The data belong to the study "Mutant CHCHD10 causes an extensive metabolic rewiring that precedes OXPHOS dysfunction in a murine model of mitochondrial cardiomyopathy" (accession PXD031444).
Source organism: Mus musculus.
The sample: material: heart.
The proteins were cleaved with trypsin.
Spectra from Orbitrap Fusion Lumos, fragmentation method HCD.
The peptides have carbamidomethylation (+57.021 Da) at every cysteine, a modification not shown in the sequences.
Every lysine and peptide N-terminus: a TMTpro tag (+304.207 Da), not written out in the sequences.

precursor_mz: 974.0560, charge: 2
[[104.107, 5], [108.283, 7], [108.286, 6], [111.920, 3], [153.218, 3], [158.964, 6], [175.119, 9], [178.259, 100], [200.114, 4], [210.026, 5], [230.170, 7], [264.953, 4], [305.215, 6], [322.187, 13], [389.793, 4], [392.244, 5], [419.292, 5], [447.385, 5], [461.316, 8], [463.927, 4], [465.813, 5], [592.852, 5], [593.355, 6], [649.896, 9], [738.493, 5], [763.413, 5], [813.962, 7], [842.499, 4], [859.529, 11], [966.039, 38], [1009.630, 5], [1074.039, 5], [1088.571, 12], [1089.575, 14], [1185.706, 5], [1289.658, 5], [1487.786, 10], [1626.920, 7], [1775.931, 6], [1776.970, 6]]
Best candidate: RVVAEPVELAQEFR (prob. 90%)
Elemental formula: C81[13C]7H144N22[15N]2O25
Theoretical neutral mass: 1946.0910 Da
Matched intensity: 25%
Taxon: Mus musculus
Order not fixed by the main ion series: V2-E5, P6-E8, L9-E12
Annotated peaks: 175.119 = y1+ | 305.215 = intact tag | 322.187 = y2+ | 461.316 = b1+ | 592.852 = b8++ | 593.355 = b8++ M+1 | 763.413 = y6+ | 842.499 = b5-NH3+ | 859.529 = b5+ | 1088.571 = y9+ | 1089.575 = y9+ M+1